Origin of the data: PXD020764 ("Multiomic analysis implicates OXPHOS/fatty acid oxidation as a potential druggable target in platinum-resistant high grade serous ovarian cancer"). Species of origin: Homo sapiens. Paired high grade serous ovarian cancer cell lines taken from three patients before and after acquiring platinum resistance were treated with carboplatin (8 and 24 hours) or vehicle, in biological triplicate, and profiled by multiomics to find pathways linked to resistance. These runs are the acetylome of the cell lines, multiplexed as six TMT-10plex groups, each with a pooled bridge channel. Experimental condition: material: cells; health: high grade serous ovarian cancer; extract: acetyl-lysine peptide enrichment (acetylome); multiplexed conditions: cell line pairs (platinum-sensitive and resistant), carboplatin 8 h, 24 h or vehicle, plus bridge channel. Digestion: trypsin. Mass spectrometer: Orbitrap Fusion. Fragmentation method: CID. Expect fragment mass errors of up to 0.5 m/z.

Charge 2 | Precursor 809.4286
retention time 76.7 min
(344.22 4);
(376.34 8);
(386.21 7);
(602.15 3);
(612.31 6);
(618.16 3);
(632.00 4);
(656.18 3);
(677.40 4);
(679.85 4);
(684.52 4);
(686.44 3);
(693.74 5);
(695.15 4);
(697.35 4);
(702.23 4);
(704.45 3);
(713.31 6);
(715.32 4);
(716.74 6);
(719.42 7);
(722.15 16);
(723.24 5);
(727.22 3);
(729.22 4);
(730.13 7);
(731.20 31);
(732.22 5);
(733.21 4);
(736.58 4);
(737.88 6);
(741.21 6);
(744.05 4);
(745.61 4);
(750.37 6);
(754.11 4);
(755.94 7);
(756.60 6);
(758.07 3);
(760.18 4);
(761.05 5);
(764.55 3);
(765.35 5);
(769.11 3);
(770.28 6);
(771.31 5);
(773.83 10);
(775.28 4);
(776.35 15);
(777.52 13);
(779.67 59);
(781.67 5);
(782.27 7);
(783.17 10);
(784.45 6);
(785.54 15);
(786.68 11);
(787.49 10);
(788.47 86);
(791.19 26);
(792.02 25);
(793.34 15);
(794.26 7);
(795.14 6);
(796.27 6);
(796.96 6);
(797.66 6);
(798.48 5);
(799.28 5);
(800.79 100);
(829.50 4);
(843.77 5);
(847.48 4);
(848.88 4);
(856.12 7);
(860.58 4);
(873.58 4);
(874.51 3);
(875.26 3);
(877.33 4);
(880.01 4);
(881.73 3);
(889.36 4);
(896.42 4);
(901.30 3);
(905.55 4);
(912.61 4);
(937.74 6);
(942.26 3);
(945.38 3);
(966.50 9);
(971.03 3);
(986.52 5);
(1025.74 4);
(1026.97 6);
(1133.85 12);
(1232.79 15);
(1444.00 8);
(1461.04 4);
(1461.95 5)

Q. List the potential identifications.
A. [TMT6plex]-RVFSWGFGGYGR, 0.99

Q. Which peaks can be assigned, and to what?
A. p-H2O++ at 800.79 | y10 at 1133.85 | y11 at 1232.79 | b11 at 1444.00

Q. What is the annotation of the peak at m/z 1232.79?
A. mz=1232.79; ion=y11; description=the last 11 residues (VFSWGFGGYGR), charge 1+

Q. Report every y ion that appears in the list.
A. y10 and y11.